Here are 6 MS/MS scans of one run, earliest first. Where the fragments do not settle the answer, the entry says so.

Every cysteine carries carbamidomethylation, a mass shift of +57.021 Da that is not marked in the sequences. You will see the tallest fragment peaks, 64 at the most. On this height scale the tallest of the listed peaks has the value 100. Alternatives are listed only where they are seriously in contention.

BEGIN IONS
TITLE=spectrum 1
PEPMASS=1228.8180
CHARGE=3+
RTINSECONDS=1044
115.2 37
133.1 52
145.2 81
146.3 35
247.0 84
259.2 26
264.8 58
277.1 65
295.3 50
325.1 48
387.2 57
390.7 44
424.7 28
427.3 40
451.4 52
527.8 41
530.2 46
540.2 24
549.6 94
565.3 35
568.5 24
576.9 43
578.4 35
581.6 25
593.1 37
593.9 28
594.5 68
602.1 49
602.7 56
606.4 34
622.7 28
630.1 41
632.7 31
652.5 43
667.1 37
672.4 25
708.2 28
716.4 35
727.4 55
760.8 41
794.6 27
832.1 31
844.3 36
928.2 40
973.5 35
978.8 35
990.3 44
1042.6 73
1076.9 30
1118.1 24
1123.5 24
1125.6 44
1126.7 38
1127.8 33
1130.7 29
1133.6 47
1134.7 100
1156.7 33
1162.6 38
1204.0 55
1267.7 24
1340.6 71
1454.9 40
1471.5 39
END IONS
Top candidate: none found

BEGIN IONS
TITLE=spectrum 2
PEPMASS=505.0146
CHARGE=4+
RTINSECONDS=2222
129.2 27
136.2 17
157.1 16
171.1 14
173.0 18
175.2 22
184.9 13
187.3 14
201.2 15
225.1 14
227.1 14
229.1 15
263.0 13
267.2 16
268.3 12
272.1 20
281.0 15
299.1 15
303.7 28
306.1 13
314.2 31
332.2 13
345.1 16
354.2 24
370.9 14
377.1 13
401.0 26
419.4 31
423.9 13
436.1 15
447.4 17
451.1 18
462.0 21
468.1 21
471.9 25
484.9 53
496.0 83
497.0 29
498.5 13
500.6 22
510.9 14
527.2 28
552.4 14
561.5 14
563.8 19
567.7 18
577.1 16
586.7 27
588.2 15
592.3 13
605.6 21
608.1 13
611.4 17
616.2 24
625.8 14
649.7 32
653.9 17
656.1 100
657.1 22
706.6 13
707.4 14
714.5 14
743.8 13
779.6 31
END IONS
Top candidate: HSPFHTPSLATVDAAGRPR (prob. 90%)
Theoretical neutral mass: 2016.0290 Da | Cleavages seen: 8 of 18
Fragment ions:
175.2	y1
272.1	y2
314.2	y6++
471.9	y9++
563.8	y11++
656.1	y13++
706.6	y14++
225.1	b2
303.7	b5++
707.4	b6
354.2	b6++
588.2	b5-H2O

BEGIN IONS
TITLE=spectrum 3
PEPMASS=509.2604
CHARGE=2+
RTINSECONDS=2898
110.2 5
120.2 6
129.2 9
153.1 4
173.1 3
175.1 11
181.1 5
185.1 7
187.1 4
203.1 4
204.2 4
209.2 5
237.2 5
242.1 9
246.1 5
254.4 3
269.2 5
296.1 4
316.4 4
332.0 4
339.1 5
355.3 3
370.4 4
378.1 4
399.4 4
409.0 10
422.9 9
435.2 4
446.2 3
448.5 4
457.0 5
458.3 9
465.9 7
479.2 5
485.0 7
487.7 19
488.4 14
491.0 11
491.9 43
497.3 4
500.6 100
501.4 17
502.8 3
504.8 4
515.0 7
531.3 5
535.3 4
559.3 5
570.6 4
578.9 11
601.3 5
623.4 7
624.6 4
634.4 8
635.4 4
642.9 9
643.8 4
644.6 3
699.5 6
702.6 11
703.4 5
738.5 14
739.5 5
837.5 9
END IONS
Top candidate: unidentified

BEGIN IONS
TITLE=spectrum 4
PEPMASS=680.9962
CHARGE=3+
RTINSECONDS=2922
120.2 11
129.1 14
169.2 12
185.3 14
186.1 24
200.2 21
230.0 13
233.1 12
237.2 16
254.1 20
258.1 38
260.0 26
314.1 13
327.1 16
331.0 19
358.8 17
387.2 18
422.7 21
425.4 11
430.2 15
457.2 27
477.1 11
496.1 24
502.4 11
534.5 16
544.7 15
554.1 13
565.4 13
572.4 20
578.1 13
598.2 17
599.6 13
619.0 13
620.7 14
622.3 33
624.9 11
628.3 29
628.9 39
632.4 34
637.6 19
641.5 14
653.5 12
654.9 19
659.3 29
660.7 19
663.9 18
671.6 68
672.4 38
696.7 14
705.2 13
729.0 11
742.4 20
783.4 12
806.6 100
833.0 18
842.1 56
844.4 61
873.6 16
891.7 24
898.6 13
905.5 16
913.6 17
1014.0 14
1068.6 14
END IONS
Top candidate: no peptide assigned

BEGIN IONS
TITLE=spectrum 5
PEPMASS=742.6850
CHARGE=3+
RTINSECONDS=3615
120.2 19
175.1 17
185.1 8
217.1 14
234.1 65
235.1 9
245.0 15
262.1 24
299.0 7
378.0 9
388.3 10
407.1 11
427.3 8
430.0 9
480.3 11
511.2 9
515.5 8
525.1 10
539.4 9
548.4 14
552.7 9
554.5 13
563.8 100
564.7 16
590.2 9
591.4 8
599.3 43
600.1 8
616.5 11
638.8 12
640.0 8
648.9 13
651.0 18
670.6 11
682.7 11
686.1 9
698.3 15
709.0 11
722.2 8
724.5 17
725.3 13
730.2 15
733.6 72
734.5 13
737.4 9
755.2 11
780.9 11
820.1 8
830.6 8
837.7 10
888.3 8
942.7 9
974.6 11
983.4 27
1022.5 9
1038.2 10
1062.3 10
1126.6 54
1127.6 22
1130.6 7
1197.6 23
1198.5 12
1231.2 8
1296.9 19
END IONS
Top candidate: no peptide assigned

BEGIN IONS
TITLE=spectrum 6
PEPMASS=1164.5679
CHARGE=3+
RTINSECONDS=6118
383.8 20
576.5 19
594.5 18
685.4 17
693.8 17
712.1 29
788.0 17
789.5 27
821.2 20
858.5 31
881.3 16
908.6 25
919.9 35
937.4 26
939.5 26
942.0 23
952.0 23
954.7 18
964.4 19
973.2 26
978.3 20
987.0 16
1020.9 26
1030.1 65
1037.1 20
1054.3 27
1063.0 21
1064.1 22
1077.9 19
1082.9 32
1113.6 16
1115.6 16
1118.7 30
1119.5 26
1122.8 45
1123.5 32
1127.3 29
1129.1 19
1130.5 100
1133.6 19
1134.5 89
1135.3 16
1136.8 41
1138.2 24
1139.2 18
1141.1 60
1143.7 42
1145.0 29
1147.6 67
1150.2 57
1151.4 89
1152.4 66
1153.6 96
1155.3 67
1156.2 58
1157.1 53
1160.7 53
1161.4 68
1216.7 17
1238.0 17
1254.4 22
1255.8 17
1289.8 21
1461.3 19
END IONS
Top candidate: no reliable match

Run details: The sample derives from Methylorubrum extorquens PA1. Sample details: strain: PA1; material: bacterial cells; setting: in planta (Arabidopsis thaliana phyllosphere). Digestion of the proteins employed trypsin. For these measurements the instrument was Orbitrap Fusion and fragmentation was done by HCD. Fragment m/z values are accurate only to about 0.5.